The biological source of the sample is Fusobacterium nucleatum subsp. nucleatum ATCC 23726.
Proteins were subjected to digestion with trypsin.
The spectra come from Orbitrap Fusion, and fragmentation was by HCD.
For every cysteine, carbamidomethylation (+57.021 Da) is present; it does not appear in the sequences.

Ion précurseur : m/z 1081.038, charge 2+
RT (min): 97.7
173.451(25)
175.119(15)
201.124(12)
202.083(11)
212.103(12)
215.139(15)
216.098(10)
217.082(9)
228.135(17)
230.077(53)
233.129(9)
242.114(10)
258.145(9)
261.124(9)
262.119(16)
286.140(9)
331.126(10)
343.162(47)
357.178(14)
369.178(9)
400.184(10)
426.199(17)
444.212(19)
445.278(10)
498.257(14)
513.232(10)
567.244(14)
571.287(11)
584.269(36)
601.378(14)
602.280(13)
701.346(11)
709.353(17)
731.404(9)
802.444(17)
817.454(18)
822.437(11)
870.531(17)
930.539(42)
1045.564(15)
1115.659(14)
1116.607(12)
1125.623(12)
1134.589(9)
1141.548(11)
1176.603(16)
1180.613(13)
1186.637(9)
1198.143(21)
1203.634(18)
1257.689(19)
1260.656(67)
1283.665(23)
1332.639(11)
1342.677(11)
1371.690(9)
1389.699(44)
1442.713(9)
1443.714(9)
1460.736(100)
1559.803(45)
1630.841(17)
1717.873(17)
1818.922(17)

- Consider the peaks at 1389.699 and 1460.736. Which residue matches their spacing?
  That is a gap of 71.037, so it matches alanine (A) (residue mass 71.037).

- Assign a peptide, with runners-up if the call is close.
  NDITSAVAEGSADISERLNAK
Estimated confidence: 99%

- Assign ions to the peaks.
  y2-17 (201.124); a2 (202.083); int. IT (215.139); int. GSA (216.098); int. SE (217.082); int. LN (228.135); b2 (230.077); int. SAV (258.145); int. GSAD (331.126); b3 (343.162); int. VAEG (357.178); b4-18 (426.199); b4 (444.212); y4 (445.278); b5-18 (513.232); b6-18 (584.269); y5 (601.378); b6 (602.280); b7 (701.346); y7 (817.454); y8 (930.539); y9 (1045.564); y10 (1116.607); y11 (1203.634); y12 (1260.656); y13-18 (1371.690); y13 (1389.699); y14-18 (1442.713); y14-17 (1443.714); y14 (1460.736); y15 (1559.803); y16 (1630.841); y17 (1717.873); y18 (1818.922)

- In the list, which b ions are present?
  b2, b3, b4, b6 and b7.